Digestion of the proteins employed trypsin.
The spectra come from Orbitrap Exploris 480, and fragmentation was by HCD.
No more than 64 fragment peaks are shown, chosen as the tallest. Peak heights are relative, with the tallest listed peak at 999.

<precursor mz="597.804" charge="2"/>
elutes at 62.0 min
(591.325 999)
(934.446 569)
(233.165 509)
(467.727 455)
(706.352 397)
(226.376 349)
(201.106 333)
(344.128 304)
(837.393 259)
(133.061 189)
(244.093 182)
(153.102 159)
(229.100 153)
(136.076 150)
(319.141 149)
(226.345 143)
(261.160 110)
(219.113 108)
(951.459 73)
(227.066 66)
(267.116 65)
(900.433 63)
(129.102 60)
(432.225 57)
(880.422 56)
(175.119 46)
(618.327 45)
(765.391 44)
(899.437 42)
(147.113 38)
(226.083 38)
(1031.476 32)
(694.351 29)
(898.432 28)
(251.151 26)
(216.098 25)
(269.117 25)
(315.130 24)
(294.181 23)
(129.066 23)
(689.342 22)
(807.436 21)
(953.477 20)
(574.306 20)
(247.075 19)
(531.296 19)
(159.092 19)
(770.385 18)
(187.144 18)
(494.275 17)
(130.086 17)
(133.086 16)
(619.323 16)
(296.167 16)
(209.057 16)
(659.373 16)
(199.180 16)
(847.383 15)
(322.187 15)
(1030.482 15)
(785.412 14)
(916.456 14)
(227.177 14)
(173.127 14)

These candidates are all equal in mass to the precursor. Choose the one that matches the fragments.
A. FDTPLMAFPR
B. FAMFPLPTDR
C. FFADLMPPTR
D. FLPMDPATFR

Candidate D, FLPMDPATFR. Match counts for b and y ions: 1 for A, 2 for B, 1 for C and 10 for D.

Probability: 99%
Ions assigned:
175.119	y1
322.187	y2
494.275	y4
591.325	y5
296.167	y5^2
706.352	y6
837.393	y7
934.446	y8
467.727	y8^2
261.160	b2
233.165	a2
201.106	PM-CO internal
229.100	PM internal
247.075	MD internal
344.128	PMD internal